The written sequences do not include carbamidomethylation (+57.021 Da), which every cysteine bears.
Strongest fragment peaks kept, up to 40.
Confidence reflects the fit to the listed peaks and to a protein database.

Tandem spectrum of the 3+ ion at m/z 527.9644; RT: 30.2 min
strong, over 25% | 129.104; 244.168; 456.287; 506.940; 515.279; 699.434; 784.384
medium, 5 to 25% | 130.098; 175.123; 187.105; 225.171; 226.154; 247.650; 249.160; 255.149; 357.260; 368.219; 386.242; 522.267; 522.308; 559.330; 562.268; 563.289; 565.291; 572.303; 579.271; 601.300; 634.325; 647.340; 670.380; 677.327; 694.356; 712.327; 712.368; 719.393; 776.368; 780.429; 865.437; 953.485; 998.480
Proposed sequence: GSKLEGPDVDVKIPK
Estimated confidence: almost certain
Close rivals: nothing close
Modifications: none
Elemental formula: C70H120N18O23
Calculated monoisotopic mass: 1580.8774 Da
Precursor mass error: -3.8 ppm
Matched intensity: 36%
Bond coverage: 7 of 14
From protein: LOW QUALITY PROTEIN: neuroblast differentiation-associated protein AHNAK-like (LOC109077176, A0A9R0ADB4)
Organism: Cyprinus carpio
Precursor neutral mass: 1580.871 Da
Order taken from the database: G1-L4, P7-D8, V11-I13, P14-K15
Labelled peaks: 244.168 -> y2; 699.434 -> y6; 386.242 -> b4; 515.279 -> b5; 572.303 -> b6; 784.384 -> b8; 998.480 -> b10; 129.104 -> y1-H2O; 226.154 -> y2-H2O; 255.149 -> b3-H2O; 865.437 -> b9-H2O

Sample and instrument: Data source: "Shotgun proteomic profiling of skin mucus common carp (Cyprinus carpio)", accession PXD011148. Source species: Cyprinus carpio. The sample: material: skin mucus; treatment: Ichthyophthirius multifiliis exposure by cohabitation; time: 1 day post-exposure; group: exposed 1 day. Peptides were produced with trypsin as the protease. Source instrument: TripleTOF 5600.